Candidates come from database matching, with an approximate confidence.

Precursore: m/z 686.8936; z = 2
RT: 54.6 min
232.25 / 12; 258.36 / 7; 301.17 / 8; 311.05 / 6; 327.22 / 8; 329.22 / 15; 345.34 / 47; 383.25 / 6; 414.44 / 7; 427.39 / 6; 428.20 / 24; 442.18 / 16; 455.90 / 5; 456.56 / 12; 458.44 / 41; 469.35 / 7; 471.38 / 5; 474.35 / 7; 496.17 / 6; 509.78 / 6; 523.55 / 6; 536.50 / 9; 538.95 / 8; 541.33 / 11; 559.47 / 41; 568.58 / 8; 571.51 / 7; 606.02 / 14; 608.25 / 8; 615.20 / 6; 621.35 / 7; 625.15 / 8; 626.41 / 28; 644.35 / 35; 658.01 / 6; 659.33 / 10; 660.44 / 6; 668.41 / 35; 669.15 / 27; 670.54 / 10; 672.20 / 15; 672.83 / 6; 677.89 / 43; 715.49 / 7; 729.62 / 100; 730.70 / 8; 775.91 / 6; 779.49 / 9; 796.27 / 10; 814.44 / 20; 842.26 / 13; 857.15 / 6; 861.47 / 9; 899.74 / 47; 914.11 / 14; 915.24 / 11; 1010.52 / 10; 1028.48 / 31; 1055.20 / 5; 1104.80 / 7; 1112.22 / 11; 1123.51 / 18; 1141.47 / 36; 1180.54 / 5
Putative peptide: GSSLEGIGLTILGR (99%)
Mods: none | Chemical formula: C59H105N17O20 | Mass error: +0.3 ppm | Intensity explained: 57% | Cleavages seen: 6 of 13 | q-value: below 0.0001 | Precursor neutral mass: 1371.773 Da | Order not fixed by the main ion series: G1-S3, G6-I7, G8-L9, I11-R14
Annotation:
* 232.25 = y2 or b3
* 345.34 = y3 or b4
* 458.44 = y4
* 474.35 = b5
* 541.33 = y5-H2O
* 559.47 = y5
* 571.51 = y11 2+
* 606.02 = y12-H2O 2+
* 626.41 = b7-H2O
* 644.35 = b7
* 677.89 = parent-H2O 2+
* 729.62 = y7
* 730.70 = y7 M+1
* 814.44 = b9
* 899.74 = y9
* 1010.52 = b11-H2O or y10-H2O
* 1028.48 = y10
* 1123.51 = b12-H2O or y11-H2O
* 1141.47 = y11
* 1180.54 = b13-H2O

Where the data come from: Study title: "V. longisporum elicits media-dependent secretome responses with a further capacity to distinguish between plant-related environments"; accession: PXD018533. Sample organism: Verticillium longisporum. Supernatant proteins precipitated with TCA/acetone, separated by 12% SDS-PAGE, lanes cut into ten slices, in-gel trypsin digestion; C18 PepMap nano-LC with LTQ Velos Pro MS/MS; Proteome Discoverer Sequest/Mascot search, spectral counting. Sample details: strain: Vl43; material: culture supernatant (exoproteome); medium: simulated xylem medium; time: 4 days in test medium after 4 days pre-culture. enzyme=trypsin. The mass spectrometer used was LTQ Orbitrap Velos, with CID as the fragmentation method. Fragment m/z values are accurate only to about 0.5.